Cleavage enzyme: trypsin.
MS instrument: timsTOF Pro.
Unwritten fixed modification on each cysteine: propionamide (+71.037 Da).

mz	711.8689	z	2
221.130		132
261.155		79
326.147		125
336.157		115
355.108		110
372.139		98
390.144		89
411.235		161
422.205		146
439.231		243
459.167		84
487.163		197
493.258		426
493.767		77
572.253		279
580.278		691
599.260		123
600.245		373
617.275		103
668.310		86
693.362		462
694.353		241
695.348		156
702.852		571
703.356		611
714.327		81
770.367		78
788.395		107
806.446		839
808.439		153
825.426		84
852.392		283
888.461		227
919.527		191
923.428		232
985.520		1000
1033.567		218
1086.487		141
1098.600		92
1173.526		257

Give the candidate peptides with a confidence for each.
1. QSCNILISTMNK 0.90

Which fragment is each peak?
y2 (261.16), b3-H2O (372.14), b3 (390.14), b4-NH3 (487.16), y5 (580.28), b5-H2O (599.26), b5-NH3 (600.25), b5 (617.28), y6 (693.36), precursor-H2O^2 (702.85), precursor-H2O^2 iso1 (703.36), y7 (806.45), b7-H2O (825.43), y8 (919.53), y9 (1033.57)

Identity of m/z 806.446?
The signal at m/z 806.446 is annotated y7: the last 7 residues (LISTMNK), charge 1+.

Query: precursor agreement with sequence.
The calculated value is m/z 711.8576, and the resulting error is +15.9 ppm.